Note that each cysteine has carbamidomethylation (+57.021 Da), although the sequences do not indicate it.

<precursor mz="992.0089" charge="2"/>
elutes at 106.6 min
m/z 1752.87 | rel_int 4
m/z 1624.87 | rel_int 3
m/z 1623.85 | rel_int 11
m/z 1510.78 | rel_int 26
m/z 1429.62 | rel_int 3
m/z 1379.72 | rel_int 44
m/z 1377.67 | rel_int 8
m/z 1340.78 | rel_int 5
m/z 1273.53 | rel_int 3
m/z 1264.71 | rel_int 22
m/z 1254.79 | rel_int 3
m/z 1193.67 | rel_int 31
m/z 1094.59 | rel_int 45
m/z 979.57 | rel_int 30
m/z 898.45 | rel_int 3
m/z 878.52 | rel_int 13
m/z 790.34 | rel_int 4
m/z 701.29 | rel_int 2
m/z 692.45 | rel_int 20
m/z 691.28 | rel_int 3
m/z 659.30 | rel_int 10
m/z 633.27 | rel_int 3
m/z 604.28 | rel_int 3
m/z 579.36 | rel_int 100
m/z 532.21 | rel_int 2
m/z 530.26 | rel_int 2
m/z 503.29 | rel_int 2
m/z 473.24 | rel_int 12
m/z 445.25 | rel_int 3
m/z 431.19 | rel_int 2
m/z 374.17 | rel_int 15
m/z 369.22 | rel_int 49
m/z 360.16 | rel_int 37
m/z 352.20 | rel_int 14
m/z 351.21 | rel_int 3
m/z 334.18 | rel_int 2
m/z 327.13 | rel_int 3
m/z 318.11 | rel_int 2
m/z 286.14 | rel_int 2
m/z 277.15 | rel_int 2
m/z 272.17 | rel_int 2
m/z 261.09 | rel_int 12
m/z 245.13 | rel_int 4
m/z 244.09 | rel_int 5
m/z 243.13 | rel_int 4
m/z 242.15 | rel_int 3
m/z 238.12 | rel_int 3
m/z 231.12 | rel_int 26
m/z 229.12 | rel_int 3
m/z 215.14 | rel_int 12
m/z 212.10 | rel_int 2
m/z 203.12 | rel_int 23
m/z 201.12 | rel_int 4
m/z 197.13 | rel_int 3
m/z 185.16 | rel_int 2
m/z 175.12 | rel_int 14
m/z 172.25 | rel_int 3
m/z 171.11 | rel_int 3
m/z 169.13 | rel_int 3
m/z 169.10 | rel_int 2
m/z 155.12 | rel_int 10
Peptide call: VMELMDAVDTWIPLPPR (confidence 0.99)
Modifications: none
Calculated monoisotopic mass: 1982.0005 Da
Cleavages seen: 14 of 16
Peak assignments:
171.11 → internal AV
175.12 → y1
203.12 → a2
215.14 → internal EL-28
231.12 → b2
243.13 → internal EL
245.13 → internal LM
261.09 → internal ME
272.17 → y2
286.14 → internal DAV
318.11 → internal MDA
352.20 → y3-17
360.16 → b3
369.22 → y3
374.17 → internal MEL
431.19 → internal LMDA
445.25 → a4
473.24 → b4
579.36 → y5
604.28 → b5
692.45 → y6
790.34 → b7
878.52 → y7
979.57 → y8
1094.59 → y9
1193.67 → y10
1264.71 → y11
1379.72 → y12
1510.78 → y13
1623.85 → y14
1752.87 → y15

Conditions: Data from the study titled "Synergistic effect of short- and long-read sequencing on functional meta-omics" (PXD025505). Sample conditions: organism: human gut metagenome; material: feces; clinical group: healthy; extract: protein fraction from sequential DNA/RNA/protein extraction, in-gel tryptic digest. Cleavage enzyme: trypsin. Analysis was carried out on Q Exactive HF.